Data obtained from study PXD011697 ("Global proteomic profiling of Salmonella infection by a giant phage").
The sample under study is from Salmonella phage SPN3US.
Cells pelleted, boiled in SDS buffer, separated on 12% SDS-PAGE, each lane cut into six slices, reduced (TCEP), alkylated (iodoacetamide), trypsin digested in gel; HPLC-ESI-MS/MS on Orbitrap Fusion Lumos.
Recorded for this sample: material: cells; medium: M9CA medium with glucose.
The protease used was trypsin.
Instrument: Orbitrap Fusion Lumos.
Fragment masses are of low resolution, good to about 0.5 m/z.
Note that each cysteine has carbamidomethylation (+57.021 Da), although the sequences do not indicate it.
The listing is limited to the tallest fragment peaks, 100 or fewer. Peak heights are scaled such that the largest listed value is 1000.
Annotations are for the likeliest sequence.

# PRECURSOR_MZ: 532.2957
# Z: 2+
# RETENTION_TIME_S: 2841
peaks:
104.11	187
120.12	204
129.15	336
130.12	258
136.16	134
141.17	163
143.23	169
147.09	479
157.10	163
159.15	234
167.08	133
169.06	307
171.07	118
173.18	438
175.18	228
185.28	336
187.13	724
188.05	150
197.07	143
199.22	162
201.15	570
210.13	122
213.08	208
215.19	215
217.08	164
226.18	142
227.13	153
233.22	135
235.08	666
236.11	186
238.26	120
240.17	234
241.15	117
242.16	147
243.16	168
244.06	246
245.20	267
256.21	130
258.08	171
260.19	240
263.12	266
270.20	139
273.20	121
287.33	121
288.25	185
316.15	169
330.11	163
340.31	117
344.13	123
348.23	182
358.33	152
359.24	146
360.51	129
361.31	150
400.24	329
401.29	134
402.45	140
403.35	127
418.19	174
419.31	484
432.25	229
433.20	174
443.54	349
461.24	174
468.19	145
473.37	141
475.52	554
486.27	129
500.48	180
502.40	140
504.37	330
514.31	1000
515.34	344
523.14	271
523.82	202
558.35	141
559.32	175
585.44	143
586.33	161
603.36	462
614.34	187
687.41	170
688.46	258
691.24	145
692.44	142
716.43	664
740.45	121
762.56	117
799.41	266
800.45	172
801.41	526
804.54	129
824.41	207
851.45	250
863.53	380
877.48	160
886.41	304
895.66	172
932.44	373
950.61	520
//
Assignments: y1-H2O = 129.15, y1 = 147.09, a2 = 173.18, b2 = 201.15, y2-NH3 = 243.16, y2 = 260.19, b3-H2O = 330.11, b3 = 348.23, y3 = 361.31, b4 = 461.24, y5-NH3 = 586.33, y5 = 603.36, y6 = 716.43, y7 = 863.53, y8 = 950.61
Suggested sequence: LSM[Oxidation]LQNTIK
Confidence in the match: near certain
Formula: C45H82N12O15S | Precursor mass error: +2.4 ppm | Backbone bonds with an ion: 7 of 8 | Observed mass: 1062.577 Da | Order not fixed by the main ion series: Q5-N6